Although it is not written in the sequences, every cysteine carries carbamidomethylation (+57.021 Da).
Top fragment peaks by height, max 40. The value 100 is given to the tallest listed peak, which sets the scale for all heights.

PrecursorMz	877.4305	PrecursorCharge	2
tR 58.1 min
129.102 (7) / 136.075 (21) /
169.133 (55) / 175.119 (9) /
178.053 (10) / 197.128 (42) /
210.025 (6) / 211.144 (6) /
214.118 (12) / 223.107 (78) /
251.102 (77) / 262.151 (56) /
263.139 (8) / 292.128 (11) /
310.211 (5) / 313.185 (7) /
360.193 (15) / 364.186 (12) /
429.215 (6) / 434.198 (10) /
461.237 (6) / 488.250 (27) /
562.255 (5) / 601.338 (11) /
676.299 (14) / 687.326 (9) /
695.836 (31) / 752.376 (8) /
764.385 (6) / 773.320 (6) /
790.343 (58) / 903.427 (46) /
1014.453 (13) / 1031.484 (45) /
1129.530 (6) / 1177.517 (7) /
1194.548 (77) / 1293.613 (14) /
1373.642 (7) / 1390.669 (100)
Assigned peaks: 175.119 (y1+ +R) | 262.151 (y2+ +S) | 434.198 (y4+ +GD) | 562.255 (y5+ +Q) | 676.299 (y6+ +N) | 790.343 (y7+ +N) | 903.427 (y8+ +I) | 1031.484 (y9+ +Q) | 1194.548 (y10+ +Y) | 1293.613 (y11+ +V) | 1390.669 (y12+ +P) | 695.836 (y12++) | 752.376 (y13++ +L) | 251.102 (b2+ +SY) | 364.186 (b3+ +L) | 461.237 (b4+ +P) | 773.320 (y7-NH3+) | 1014.453 (y9-NH3+) | 1177.517 (y10-NH3+) | 1373.642 (y12-NH3+) | 687.326 (y12-NH3++) | 223.107 (a2+) | 169.133 (internal PV-CO) | 197.128 (internal PV) | 211.144 (internal LP) | 263.139 (internal VY) | 292.128 (internal YQ) | 310.211 (internal LPV) | 360.193 (internal PVY) | 488.250 (internal PVYQ) | 136.075 (Imm-Y)
Putative peptide: SYLPVYQINNQGDSR - 99%
Modifications: none; Error: +1.9 ppm; Bonds covered: 12 of 14; Observed mass: 1752.846 Da; Stretches of unproven order: S1-Y2, G12-D13

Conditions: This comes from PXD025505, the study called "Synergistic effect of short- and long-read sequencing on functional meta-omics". The proteins had been digested by trypsin. Instrument = Q Exactive HF.